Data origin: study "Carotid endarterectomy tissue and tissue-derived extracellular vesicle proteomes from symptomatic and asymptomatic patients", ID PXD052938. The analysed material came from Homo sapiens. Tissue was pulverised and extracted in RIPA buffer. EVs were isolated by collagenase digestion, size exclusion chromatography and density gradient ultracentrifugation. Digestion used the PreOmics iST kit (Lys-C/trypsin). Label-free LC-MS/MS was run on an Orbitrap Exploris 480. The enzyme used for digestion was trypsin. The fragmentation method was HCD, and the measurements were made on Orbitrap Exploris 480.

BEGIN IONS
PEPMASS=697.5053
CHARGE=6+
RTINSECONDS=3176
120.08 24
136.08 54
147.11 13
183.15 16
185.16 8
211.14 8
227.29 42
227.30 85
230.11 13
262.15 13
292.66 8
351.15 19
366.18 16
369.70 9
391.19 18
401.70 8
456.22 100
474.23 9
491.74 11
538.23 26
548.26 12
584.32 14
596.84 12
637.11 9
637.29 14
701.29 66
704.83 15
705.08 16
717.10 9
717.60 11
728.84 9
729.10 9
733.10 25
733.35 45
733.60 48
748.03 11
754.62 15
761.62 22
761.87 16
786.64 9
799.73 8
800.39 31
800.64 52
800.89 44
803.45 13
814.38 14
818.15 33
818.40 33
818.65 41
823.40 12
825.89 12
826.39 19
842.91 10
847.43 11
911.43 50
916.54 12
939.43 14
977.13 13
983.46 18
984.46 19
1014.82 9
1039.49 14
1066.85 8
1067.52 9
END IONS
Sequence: LRGEQM[Oxidation]ASYFGHSVAVTDVNGDGRHDLLVGAPLYM[Oxidation]ESR
Estimated probability: 90%
Not ruled out: n/a
Modifications: oxidation on M6 and oxidation on M35
Theoretical neutral mass: 4178.9902 Da
Explained intensity: 49%
Bond coverage: 16 of 37
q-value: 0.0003
Protein match: Integrin alpha-IIb (ITGA2B, P08514)
Location: 311-348
Organism: Homo sapiens
Peak labels:
456.22,y(7)²⁺
701.29,y(5)
136.08,Y immonium
911.43,y(7)
800.89,y(14)-NH3²⁺ 13C
800.39,y(14)-NH3²⁺
538.23,y(4)
120.08,F immonium
351.15,y(5)²⁺
826.39,b(15)²⁺ 13C
983.46,b(18)²⁺
391.19,y(3)
366.18,b(6)²⁺
183.15,internal PL-CO
1039.49,y(9)
814.38,y(6)
939.43,b(26)³⁺
584.32,b(5)
637.29,y(5)-CH4SO
977.13,b(27)³⁺
262.15,y(2)
825.89,b(15)²⁺
491.74,y(8)²⁺
847.43,y(7)-CH4SO
1014.82,b(28)³⁺
474.23,y(4)-CH4SO
292.66,b(5)²⁺
211.14,internal PL
401.70,b(7)²⁺
1066.85,b(30)³⁺